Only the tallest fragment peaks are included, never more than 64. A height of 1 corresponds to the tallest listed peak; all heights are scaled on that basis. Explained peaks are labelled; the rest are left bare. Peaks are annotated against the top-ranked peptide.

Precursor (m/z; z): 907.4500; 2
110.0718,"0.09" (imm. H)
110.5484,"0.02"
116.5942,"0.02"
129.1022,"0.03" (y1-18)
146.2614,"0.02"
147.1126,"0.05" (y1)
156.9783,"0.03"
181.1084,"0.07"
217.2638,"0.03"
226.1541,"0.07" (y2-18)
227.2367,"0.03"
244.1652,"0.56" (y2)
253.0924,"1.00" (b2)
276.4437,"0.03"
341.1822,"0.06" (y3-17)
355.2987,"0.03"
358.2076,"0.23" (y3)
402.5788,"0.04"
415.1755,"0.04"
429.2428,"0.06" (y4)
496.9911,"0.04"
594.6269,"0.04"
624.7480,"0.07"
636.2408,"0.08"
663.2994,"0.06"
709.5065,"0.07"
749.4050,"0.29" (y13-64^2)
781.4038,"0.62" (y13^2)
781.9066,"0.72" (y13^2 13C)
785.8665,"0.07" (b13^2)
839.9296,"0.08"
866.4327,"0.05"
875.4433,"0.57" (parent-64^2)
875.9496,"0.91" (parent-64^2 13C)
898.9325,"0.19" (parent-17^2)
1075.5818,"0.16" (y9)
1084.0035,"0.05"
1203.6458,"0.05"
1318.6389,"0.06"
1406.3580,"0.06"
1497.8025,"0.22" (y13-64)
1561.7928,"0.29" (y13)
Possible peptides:
1) HDPNM[Oxidation]KYELQLANPK - high, 90%
Modifications: oxidation on M5; Calculated mass: 1812.8829 Da; Explained intensity: 85%; Backbone bonds with an ion: 6 of 14; Order not shown by the fragments: H1-D2, P3-K6, Y7-L11

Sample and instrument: Species: Homo sapiens. The digest was prepared with trypsin. Dissociation method: HCD.